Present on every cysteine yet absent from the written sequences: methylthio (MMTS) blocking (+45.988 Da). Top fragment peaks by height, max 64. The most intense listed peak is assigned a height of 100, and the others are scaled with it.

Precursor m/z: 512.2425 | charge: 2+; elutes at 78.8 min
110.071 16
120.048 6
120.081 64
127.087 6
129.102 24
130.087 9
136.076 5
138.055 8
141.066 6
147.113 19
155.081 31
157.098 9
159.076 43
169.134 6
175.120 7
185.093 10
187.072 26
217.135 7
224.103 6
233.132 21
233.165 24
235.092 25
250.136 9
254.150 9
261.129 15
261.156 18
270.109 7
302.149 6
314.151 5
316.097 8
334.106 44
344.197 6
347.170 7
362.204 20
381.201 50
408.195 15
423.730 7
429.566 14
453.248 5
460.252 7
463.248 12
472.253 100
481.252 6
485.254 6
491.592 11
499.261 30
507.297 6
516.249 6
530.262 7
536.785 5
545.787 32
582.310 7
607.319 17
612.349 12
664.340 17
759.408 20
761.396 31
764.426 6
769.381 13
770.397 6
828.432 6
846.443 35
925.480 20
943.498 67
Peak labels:
internal-PGFLG	472.253
imm. F	120.081
y7^2	381.201
y7	761.396
a2	235.092
y6	664.340
y5	607.319
y4	460.252
y3	347.170
y1	175.120
internal-PGF	302.149
Proposed peptide: CLPGFLGDR (prob. 99%)
Molecular formula: C44H70N12O12S2
Calculated mass: 1022.4678 Da
Precursor mass error: +2.6 ppm
Explained intensity: 30%
Bond coverage: 6 of 8
Protein: Prolow-density lipoprotein receptor-related protein 1 (Lrp1, G3V928)
Residues: 4295-4303
Order taken from the database: C1-L2, G7-D8
Probable second peptide in the scan: DAM[Oxidation]LFPSFIHSQK (3+), giving y1 147.113, b2 187.072, b3 334.106, y3 362.204, y4 499.261, y5 612.349, y7 846.443, y8 943.498

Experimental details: Biological source: Rattus norvegicus. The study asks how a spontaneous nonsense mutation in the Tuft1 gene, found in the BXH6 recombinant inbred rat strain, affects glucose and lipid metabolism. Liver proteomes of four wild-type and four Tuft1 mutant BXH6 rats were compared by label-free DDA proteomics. Experimental condition: strain: BXH6 recombinant inbred; material: liver; genotype: wild type. Protein digestion was performed with trypsin. Acquired on Orbitrap Exploris 480 with HCD.